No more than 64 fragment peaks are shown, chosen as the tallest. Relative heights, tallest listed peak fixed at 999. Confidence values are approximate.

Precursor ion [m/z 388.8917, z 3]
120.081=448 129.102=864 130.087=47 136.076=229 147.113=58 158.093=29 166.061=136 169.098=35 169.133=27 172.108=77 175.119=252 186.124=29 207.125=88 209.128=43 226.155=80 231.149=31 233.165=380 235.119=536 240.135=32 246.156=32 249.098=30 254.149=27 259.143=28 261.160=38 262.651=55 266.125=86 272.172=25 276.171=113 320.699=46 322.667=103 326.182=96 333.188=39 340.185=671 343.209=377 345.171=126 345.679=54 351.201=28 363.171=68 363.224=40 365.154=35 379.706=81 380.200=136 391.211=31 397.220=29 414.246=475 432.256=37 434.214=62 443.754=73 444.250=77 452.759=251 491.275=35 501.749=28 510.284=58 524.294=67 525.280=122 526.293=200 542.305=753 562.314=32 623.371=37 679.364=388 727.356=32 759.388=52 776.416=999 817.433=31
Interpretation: LFKPHQAPAR (prob. 0.99)
Molecular formula: C54H85N17O12
Calculated monoisotopic mass: 1163.6564 Da
Precursor error: -2.6 ppm
Source protein: Eukaryotic translation initiation factor 3 subunit H (Eif3h, Q91WK2)
Position in protein: 304-313
Protein's organism: Mus musculus
Peak assignments:
mz,ion
120.081,imm F
158.093,y1-NH3
169.098,internal AP
172.108,y3^2+
175.119,y1
186.124,b3-H2O^2+
207.125,internal PH-CO
226.155,internal KP
233.165,a2
235.119,internal PH
240.135,internal APA
246.156,y2
261.160,b2
266.125,internal HQ
276.171,internal FK
326.182,y3-NH3
340.185,y6^2+
343.209,y3
351.201,y9^3+
380.200,y7-NH3^2+
397.220,y4-NH3
414.246,y4
434.214,internal PHQA
444.250,y8-NH3^2+
452.759,y8^2+
491.275,internal KPHQ
510.284,internal FKPH
525.280,y5-NH3
526.293,y9^2+
542.305,y5
623.371,b5
679.364,y6
759.388,y7-NH3
776.416,y7

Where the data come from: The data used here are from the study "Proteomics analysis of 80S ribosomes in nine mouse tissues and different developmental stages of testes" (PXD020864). Sample: Mus musculus. Conditions of this sample: material: liver; time: adult; extract: 80S ribosome (monosome) proteins. The enzyme used for digestion was trypsin. Tandem mass spectra were obtained on Orbitrap Fusion Lumos by means of HCD fragmentation.